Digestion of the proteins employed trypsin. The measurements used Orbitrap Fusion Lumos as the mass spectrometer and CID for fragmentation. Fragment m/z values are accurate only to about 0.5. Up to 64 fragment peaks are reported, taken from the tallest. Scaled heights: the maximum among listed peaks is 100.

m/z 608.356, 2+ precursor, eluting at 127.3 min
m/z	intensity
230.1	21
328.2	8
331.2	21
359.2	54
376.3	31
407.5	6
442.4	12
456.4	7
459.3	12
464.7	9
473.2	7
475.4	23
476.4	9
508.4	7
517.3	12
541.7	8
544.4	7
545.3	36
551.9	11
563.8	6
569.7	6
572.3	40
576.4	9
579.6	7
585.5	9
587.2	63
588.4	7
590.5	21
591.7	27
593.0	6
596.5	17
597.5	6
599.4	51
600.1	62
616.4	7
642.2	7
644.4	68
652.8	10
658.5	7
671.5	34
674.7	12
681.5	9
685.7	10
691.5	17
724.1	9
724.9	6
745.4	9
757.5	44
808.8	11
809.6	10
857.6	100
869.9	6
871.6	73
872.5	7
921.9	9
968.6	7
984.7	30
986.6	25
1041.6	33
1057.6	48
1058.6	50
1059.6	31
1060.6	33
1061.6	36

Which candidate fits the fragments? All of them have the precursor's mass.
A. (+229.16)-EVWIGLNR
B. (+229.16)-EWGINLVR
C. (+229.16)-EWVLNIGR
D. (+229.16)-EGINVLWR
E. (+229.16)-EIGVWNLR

C fits best.

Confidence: 99%
Fragment annotation: 857.6 y_7, 871.6 b_5, 644.4 b_3, 359.2 b_1, 599.4 parent-H2O++, 757.5 b_4, 572.3 y_5, 545.3 b_2, 671.5 y_6, 1041.6 b_7, 984.7 b_6, 230.1 y_4++, 331.2 a_1, 442.4 y_4-NH3, 517.3 a_2, 459.3 y_4, 328.2 y_3-NH3, 616.4 a_3, 872.5 b_5 iso1